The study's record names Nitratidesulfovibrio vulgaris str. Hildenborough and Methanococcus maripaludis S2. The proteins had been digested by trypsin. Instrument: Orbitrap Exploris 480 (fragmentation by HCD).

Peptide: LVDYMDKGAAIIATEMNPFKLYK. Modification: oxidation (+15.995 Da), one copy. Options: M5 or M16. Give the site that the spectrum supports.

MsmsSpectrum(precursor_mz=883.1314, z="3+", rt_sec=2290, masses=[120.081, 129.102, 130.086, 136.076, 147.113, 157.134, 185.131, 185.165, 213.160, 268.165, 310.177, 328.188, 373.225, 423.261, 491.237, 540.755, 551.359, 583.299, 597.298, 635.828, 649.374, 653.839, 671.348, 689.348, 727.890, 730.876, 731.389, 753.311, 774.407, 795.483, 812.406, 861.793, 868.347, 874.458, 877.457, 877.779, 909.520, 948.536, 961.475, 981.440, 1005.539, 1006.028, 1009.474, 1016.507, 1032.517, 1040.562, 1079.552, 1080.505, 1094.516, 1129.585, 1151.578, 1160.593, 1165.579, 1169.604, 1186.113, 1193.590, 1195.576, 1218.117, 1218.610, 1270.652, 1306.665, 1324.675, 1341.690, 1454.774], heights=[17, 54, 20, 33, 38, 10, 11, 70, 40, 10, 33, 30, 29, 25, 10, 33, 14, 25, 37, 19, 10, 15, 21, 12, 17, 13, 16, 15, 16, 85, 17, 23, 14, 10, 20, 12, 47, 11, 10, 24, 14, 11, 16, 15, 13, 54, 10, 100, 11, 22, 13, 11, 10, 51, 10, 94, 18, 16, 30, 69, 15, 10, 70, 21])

M5 is the modified position, so the peptide reads LVDYM[Oxidation]DKGAAIIATEMNPFKLYK. Agreement with b10 at 1080.505, b11 at 1193.590 and y11 at 1341.690 is found for M5 but not for M16.

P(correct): 0.90
Assigned peaks: b10 = 1080.505 | b11 = 1193.590 | y6 = 795.483 | y11 = 1341.690 | a2 = 185.165 | y10 = 1270.652 | y8 = 1040.562 | y1-18 = 129.102 | y9 = 1169.604 | y7 = 909.520 | b2 = 213.160 | y1 = 147.113 | b11(2+) = 597.298 | immonium Y = 136.076 | b10(2+) = 540.755 | y2 = 310.177 | b3 = 328.188 | int PFK = 373.225 | y3 = 423.261 | p-64(3+) = 861.793 | b11-64 = 1129.585 | y11(2+) = 671.348 | y12 = 1454.774 | y1-17 = 130.086 | y10(2+) = 635.828 | y12(2+) = 727.890 | immonium F = 120.081 | y21(3+) = 812.406 | b9 = 1009.474 | b6 = 753.311 | b12(2+) = 653.839 | b10-64 = 1016.507 | b12 = 1306.665 | y4 = 551.359 | y18(2+) = 1005.539 | b14-18(2+) = 730.876 | y20(2+) = 1160.593 | int PFKLY = 649.374